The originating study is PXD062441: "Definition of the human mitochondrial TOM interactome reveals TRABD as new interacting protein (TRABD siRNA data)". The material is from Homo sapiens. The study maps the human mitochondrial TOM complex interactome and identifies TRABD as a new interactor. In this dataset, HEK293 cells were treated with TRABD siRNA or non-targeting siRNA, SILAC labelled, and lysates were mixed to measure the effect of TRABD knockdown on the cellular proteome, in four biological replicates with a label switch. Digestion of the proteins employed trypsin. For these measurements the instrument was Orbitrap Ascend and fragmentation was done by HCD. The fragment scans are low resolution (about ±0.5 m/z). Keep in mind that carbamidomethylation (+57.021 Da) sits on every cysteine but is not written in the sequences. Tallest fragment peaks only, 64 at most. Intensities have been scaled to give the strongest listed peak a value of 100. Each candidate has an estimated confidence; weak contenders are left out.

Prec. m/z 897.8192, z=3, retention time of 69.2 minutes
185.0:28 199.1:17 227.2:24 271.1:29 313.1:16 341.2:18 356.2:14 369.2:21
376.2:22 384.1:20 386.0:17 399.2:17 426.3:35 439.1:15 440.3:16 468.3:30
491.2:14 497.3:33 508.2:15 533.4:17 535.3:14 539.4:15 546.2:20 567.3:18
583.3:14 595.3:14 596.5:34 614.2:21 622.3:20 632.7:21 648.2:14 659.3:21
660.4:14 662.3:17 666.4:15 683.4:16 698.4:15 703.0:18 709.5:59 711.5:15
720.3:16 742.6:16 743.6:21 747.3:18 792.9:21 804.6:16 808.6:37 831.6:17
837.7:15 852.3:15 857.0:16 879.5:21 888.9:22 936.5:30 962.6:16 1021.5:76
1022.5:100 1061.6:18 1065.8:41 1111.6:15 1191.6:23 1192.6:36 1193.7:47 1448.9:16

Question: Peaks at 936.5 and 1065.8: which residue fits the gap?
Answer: They sit 129.3 apart, and that matches glutamate (E) (residue mass 129.0).

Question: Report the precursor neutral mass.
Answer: That works out to 2690.436 Da: (m/z − 1.00728) × 3.

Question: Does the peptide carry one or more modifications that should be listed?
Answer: Yes. Present: a heavy SILAC label on R26.

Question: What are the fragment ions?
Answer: [(185.0, "y1 +R[+10.0083]"), (369.2, "y3 +AL"), (426.3, "y4 +G"), (539.4, "y5 +L"), (596.5, "y6 +G"), (709.5, "y7 +L"), (808.6, "y8 +V"), (936.5, "y9 +Q"), (1065.8, "y10 +E"), (533.4, "y10(2+)"), (1193.7, "y11 +Q"), (1448.9, "y14 +AAI"), (831.6, "y16(2+) +NV"), (271.1, "b3 +AAQ"), (384.1, "b4 +L"), (497.3, "b5 +I"), (356.2, "a4")]

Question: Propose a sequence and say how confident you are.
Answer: AAQLIGTCSQNVAAIQEQVLGLGALR[+10.0083]
Assignment confidence: 99%

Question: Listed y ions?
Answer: y1, y3, y4, y5, y6, y7, y8, y9, y10, y11, y14 and y16.